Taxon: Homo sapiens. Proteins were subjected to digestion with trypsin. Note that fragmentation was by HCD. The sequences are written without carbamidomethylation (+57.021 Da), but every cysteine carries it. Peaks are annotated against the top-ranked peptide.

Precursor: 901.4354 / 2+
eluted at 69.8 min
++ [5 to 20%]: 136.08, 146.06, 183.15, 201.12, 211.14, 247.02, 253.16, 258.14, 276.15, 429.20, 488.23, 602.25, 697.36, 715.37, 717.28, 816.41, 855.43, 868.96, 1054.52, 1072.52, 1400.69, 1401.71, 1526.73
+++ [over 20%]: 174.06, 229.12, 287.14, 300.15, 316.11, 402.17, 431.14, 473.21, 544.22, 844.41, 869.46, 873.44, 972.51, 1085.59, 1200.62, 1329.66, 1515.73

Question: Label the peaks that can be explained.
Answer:
276.15,y2 +EK
488.23,y4 +PD
715.37,y6 +AR
816.41,y7 +T
873.44,y8 +G
972.51,y9 +V
1085.59,y10 +I
1200.62,y11 +D
1329.66,y12 +E
1400.69,y13 +A
1515.73,y14 +D
174.06,b1 +[Acetyl]-M
287.14,b2 +L
402.17,b3 +D
473.21,b4 +A
602.25,b5 +E
717.28,b6 +D
258.14,y2-H2O
697.36,y6-H2O
855.43,y8-H2O
146.06,a1
201.12,int(LD-CO)
229.12,int(LD)
300.15,int(LDA)
316.11,int(DAE)
429.20,int(LDAE)
431.14,int(DAED)

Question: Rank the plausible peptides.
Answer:
- [Acetyl]-MLDAEDIVGTARPDEK, very strong

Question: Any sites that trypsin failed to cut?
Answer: Count: 0.

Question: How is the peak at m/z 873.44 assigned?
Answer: The peak at m/z 873.44 is assigned to y8, which represents the last 8 residues (GTARPDEK), charge 1+.

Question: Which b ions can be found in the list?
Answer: b1, b2, b3, b4, b5 and b6.